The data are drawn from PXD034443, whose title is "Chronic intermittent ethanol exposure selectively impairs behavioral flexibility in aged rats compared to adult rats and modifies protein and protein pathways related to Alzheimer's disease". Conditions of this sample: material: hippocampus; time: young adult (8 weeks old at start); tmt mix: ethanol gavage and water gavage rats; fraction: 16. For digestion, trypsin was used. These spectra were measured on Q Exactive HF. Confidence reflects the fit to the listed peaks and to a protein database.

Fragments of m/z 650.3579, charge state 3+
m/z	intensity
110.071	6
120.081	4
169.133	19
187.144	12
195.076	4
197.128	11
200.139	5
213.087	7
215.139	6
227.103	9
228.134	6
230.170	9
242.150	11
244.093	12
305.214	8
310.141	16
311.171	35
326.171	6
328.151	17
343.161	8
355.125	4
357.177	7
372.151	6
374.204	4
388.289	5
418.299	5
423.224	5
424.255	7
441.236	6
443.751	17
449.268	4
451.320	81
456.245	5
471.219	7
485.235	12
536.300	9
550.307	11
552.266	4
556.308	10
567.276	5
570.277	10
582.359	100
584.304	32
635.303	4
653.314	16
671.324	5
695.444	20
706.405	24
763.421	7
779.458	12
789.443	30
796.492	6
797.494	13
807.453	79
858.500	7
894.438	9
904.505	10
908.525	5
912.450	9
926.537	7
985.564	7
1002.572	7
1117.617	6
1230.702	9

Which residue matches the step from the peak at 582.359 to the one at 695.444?
A difference of 113.085 is observed; it matches leucine or isoleucine (L/I), residue mass 113.084.

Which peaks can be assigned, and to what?
b2 242.150; tag ion 305.214; internal PET-H2O 310.141; internal VPE 326.171; internal PET 328.151; internal DQV 343.161; b3 357.177; internal QDQ 372.151; internal PETI 441.236; y1 451.320; internal QDQV 471.219; b4 485.235; a5 556.308; b5-NH3 567.276; internal PETIE 570.277; y2 582.359; b5 584.304; internal PETIET 671.324; y3 695.444; y4 796.492

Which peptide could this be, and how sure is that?
LQDQVPETIETLMK[TMTpro]
Estimated confidence: 99%

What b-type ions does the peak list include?
b2, b3, b4 and b5.